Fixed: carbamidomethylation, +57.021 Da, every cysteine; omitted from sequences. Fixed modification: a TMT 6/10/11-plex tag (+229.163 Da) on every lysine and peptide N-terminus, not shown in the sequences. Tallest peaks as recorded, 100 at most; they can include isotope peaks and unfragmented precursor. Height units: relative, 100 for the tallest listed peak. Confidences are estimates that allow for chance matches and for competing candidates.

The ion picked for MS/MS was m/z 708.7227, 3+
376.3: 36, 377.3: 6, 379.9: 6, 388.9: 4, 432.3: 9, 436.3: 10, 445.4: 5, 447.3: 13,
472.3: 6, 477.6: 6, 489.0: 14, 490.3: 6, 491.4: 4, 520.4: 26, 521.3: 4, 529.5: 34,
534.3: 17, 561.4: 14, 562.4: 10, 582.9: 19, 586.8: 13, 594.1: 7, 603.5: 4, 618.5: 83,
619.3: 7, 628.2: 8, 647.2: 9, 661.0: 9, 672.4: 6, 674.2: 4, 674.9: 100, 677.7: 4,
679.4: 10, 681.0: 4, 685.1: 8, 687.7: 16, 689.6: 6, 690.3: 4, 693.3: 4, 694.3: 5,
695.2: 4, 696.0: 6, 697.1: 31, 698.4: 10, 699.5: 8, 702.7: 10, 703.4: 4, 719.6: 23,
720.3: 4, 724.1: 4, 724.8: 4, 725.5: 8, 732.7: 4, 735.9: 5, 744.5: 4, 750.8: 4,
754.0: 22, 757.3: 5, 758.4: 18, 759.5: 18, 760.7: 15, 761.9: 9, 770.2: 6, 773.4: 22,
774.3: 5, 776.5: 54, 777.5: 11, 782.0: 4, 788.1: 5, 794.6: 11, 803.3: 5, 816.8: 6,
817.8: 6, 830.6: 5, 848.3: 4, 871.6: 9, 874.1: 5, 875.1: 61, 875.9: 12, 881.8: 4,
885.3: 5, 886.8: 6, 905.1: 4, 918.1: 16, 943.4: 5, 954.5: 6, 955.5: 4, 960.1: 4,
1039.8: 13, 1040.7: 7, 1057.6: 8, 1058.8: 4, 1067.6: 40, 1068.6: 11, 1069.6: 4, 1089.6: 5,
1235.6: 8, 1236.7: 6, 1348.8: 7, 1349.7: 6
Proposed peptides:
1) NYSSICLPAIGTGNAK | 0.99
Precursor error: +0.6 ppm; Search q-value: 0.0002; Protein: Protein mono-ADP-ribosyltransferase PARP14 (PARP14, Q460N5); Position in protein: 1322-1337
Matched peaks: {"376.3": "y1", "377.3": "y1 13C", "447.3": "y2", "490.3": "b2-NH3", "520.4": "y9-H2O++", "529.5": "y9++", "561.4": "y3", "582.9": "b8++", "618.5": "y4", "619.3": "y4 13C", "674.9": "b10++", "719.6": "y5", "754.0": "b12++", "758.4": "y6-H2O", "773.4": "b13-H2O++", "776.5": "y6", "794.6": "b5", "871.6": "y7-H2O", "875.1": "b15++", "954.5": "b6", "955.5": "b6 13C", "1057.6": "y9", "1058.8": "y9 13C", "1067.6": "b7", "1068.6": "b7 13C", "1235.6": "b9", "1236.7": "b9 13C", "1348.8": "b10", "1349.7": "b10 13C"}

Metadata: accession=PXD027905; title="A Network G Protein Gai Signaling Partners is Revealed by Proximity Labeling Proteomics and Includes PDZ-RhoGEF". The sample comes from Homo sapiens. The digest was prepared with trypsin. Peptides were fragmented with CID and the spectra were recorded on Orbitrap Fusion. Fragment masses are of low resolution, good to about 0.5 m/z.